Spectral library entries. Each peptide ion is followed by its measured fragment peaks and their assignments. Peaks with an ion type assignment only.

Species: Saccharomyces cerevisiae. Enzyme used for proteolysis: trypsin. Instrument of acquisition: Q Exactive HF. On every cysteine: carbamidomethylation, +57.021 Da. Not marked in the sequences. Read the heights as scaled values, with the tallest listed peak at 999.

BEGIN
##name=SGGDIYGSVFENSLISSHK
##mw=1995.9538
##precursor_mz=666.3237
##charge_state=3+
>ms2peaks
(1161.589 308) y10 / (1143.582 101) y10-H2O / (1014.519 245) y9 / (997.497 126) y9-NH3 / (996.507 91) y9-H2O / (885.478 372) y8 / (868.456 67) y8-NH3 / (771.433 204) y7 /
(684.401 148) y6 / (571.319 432) y5 / (553.310 84) y5-H2O / (458.235 669) y4 / (440.224 134) y4-H2O / (430.193 49) b5 / (425.213 91) int(ISSH) / (412.182 99) b5-H2O /
(402.198 282) a5 / (371.204 209) y3 / (317.109 999) b4 / (315.166 194) int(NSL) / (312.129 141) int(SSH) / (308.123 293) int(YGS) / (299.097 150) b4-H2O / (297.155 113) int(NSL-H2O) /
(294.119 91) int(SSH-H2O) / (290.113 398) int(YGS-H2O) / (284.172 311) y2 / (277.118 188) int(FE) / (266.161 294) y2-H2O / (247.144 81) int(VF) / (230.077 276) int(GGD) / (225.098 237) int(SH) /
(221.092 303) int(YG) / (219.149 85) int(VF-CO) / (202.082 533) b3 / (201.123 404) int(SL) / (193.097 89) int(YG-CO) / (184.071 99) b3-H2O / (173.128 107) int(SL-CO) / (145.061 666) b2
END
Confidence: secure, 99%